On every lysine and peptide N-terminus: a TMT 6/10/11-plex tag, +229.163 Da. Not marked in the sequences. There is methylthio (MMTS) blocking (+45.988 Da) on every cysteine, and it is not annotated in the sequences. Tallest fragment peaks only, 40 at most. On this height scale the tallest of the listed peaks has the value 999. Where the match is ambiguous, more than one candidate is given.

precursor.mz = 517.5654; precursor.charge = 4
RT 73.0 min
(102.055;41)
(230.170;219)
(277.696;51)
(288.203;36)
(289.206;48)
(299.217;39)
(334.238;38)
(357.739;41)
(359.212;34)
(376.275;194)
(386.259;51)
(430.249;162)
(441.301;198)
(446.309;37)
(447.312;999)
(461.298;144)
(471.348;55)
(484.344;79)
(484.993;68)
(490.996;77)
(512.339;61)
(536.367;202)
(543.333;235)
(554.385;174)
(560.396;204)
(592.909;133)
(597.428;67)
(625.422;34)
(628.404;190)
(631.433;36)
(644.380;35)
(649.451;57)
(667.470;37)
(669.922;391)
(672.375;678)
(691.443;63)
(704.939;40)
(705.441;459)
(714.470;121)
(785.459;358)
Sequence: EALELLKT[Phospho]AIAK, 99%
Mods: phosphorylation on T8 | Formula: C83[13C]12H167N17[15N]3O27P | Theoretical neutral mass: 2066.2361 Da | Backbone bonds with an ion: 10 of 11 | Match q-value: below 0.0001 | Protein match: Alpha-enolase (Eno1, P17182) | Protein positions: 222-233
Fragment annotation: 376.275: y1, 447.312: y2, 560.396: y3, 631.433: y4, 359.212: b1, 430.249: b2, 543.333: b3, 672.375: b4, 785.459: b5, 628.404: b7^2, 714.470: y5-H3PO4, 357.739: y5-H3PO4^2, 536.367: y6-H3PO4^2, 592.909: y7-H3PO4^2, 649.451: y8-H3PO4^2, 669.922: b8-H3PO4^2, 705.441: b9-H3PO4^2, 644.380: a4, 471.348: int LK, 102.055: imm. E, 230.170: whole tag

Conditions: Source species: Mus musculus. Experimental condition: strain: C57BL/6J; material: quadriceps muscle; extract: TiO2 phosphopeptide enrichment (acetyl-lysine flow-through); sex: female; mixed groups: young, aged, aged + Corylin, pooled reference. Enzymatic digestion was performed using trypsin. MS instrument: Orbitrap Fusion Lumos.